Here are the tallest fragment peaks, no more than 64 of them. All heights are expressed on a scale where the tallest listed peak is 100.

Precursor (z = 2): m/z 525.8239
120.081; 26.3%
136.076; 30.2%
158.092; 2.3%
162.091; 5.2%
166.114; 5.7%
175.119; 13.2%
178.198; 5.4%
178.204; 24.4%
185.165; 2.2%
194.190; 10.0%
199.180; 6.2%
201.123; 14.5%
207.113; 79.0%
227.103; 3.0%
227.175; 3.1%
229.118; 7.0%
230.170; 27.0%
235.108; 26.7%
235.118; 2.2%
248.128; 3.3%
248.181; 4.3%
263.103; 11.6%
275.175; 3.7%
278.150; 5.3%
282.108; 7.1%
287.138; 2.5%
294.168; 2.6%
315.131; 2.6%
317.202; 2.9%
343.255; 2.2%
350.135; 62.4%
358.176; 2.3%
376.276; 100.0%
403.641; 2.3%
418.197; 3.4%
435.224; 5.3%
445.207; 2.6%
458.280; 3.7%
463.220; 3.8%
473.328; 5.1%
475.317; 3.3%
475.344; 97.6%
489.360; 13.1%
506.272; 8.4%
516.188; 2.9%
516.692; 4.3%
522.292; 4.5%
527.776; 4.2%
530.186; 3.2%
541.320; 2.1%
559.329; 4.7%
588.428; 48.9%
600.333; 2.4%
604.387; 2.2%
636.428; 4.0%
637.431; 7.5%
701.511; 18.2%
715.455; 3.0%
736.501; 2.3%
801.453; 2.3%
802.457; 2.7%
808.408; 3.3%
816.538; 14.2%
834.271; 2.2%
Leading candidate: SFDLLVK(+229.16)
Conf.: 95%
Modifications: a TMT 6/10/11-plex tag on K7 | Share of listed intensity explained: 70% | Backbone bonds with an ion: 5 of 6 | Protein match: Calcyclin-binding protein (Cacybp, Q9CXW3)
Assigned peaks: 376.276 = y1, 475.344 = y2, 588.428 = y3, 701.511 = y4, 816.538 = y5, 235.108 = b2, 350.135 = b3, 463.220 = b4, 445.207 = b4-H2O, 207.113 = a2, 435.224 = a4, 199.180 = LL-CO internal, 201.123 = DL-CO internal, 227.175 = LL internal, 229.118 = DL internal, 263.103 = FD internal, 120.081 = immonium F, 230.170 = intact tag

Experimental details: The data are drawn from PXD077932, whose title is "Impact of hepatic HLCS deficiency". The sample was sourced from Mus musculus. Recorded for this sample: run type: fraction series; material: liver; genotype: Hlcs floxed; time: 24 h fasted; tmt mix: eGFP-injected control and iCre-injected Hlcs liver knockout; fraction: 3. Digestion enzyme: trypsin. Precursors were fragmented using HCD; instrument: Orbitrap Fusion Lumos.